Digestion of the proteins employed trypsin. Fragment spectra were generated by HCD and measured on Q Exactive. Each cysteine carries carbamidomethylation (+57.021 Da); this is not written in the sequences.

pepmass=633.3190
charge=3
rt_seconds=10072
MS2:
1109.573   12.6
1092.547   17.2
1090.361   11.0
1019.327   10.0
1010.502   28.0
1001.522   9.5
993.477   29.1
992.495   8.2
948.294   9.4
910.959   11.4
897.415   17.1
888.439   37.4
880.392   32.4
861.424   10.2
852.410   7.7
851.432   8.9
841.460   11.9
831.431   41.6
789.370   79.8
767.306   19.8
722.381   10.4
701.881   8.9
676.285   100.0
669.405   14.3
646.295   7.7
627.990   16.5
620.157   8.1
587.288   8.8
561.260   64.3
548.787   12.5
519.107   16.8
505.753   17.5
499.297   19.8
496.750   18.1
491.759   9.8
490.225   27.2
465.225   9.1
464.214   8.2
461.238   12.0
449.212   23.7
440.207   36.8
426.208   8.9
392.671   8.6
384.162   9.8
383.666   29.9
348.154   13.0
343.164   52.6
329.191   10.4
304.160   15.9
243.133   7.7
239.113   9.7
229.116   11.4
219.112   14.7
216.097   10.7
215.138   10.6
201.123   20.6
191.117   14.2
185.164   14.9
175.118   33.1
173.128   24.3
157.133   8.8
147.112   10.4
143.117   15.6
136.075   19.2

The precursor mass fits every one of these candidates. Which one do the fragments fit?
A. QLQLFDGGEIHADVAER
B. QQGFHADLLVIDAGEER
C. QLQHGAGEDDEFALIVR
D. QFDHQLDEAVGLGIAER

Answer: B
The b and y ions that match come to 2 for A, 14 for B, 1 for C and 2 for D.

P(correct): 0.99
Matched peaks: y1 = 175.118 | DL-CO internal = 201.123 | DL internal = 229.116 | b2-H2O = 239.113 | y2 = 304.160 | b7-H2O^2+ = 383.666 | b7^2+ = 392.671 | b8-H2O^2+ = 440.207 | b8^2+ = 449.212 | y4 = 490.225 | b9-H2O^2+ = 496.750 | b9^2+ = 505.753 | y5 = 561.260 | y6 = 676.285 | b7-NH3 = 767.306 | y7 = 789.370 | b8-NH3 = 880.392 | y8 = 888.439 | b8 = 897.415 | b9-H2O = 992.495 | b9-NH3 = 993.477 | y9 = 1001.522 | b9 = 1010.502 | b10-NH3 = 1092.547 | b10 = 1109.573